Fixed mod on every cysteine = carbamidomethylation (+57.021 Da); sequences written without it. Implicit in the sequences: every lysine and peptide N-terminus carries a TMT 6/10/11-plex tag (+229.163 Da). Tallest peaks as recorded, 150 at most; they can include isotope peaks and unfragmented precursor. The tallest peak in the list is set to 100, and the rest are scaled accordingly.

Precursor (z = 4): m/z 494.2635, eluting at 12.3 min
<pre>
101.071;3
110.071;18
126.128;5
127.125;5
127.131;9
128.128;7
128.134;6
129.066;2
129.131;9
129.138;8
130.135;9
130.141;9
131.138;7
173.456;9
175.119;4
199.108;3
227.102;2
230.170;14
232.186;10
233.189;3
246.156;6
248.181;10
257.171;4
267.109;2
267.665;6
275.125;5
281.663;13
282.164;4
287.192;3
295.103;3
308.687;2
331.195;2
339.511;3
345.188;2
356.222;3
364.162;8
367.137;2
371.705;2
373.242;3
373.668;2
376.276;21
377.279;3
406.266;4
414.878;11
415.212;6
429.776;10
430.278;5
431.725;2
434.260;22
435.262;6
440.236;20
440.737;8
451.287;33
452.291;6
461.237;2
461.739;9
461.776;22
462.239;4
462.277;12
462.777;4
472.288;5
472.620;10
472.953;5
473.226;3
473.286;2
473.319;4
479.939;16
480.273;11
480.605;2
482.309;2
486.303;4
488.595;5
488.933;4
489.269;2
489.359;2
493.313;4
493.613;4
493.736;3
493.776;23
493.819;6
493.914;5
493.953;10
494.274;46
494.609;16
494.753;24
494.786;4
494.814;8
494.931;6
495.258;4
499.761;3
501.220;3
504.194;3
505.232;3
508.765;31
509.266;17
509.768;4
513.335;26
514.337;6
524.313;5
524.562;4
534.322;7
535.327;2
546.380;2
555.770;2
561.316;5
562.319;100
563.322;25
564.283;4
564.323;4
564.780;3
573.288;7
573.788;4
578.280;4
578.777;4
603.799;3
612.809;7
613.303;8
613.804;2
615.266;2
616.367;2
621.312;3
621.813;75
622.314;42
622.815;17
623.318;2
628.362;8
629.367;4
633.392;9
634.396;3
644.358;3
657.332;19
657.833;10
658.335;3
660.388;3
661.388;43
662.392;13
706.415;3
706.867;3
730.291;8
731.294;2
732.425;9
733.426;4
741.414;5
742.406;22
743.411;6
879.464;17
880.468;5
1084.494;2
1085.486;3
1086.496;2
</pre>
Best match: GFQVAPEHHNDHK, high
Modified residues: only the fixed ones
Formula: C82[13C]8H134N24[15N]2O24
Monoisotopic mass: 1973.0273 Da
Bonds covered: 12 of 12
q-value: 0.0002
Precursor neutral mass: 1973.025 Da
Residues whose order the peaks leave open: none
Matched peaks: 101.071: immonium Q, 110.071: immonium H, 126.128: tag reporter, 127.125: tag reporter, 127.131: tag reporter, 128.128: tag reporter, 128.134: tag reporter, 129.131: tag reporter, 129.138: tag reporter, 130.135: tag reporter, 130.141: tag reporter, 131.138: tag reporter, 199.108: internal PE-CO, 227.102: internal PE, 230.170: cleaved tag, 257.171: y_2++, 267.109: internal EH, 275.125: internal HH, 287.192: b_1, 339.511: y_6+++, 364.162: internal PEH, 367.137: internal HND, 371.705: y_4++, 376.276: y_1, 377.279: y_1 iso1, 406.266: a_2, 414.878: y_8+++, 415.212: y_8+++ iso1, 431.725: y_5-NH3++, 434.260: b_2, 435.262: b_2 iso1, 440.236: y_5++, 440.737: y_5++ iso1, 499.761: y_6-H2O++, 501.220: internal PEHH, 504.194: internal HHND, 508.765: y_6++, 509.266: y_6++ iso1, 509.768: y_6++ iso2, 513.335: y_2, 514.337: y_2 iso1, 534.322: a_3, 535.327: a_3 iso1, 562.319: b_3, 563.322: b_3 iso1, 564.283: y_7-H2O++, 564.323: b_3 iso2, 564.780: y_7-H2O++ iso1, 573.288: y_7++, 573.788: y_7++ iso1, 612.809: y_8-H2O++, 613.303: y_8-NH3++, 613.804: y_8-NH3++ iso1, 615.266: internal PEHHN, 621.813: y_8++, 622.314: y_8++ iso1, 622.815: y_8++ iso2, 623.318: y_8++ iso3, 628.362: y_3, 629.367: y_3 iso1, 633.392: a_4, 634.396: a_4 iso1, 644.358: b_4-NH3, 657.332: y_9++, 657.833: y_9++ iso1, 658.335: y_9++ iso2, 661.388: b_4, 662.392: b_4 iso1, 706.867: y_10++, 730.291: internal PEHHND, 731.294: internal PEHHND iso1, 732.425: b_5, 733.426: b_5 iso1, 742.406: y_4, 743.411: y_4 iso1, 879.464: y_5, 880.468: y_5 iso1

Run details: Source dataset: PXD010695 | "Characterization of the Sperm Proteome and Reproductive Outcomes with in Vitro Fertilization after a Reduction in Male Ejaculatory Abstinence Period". Sample: Homo sapiens. Conditions of this sample: material: sperm from semen; clinical group: normal. Proteins were cut into peptides with trypsin. Recorded with HCD fragmentation (instrument: Orbitrap Fusion).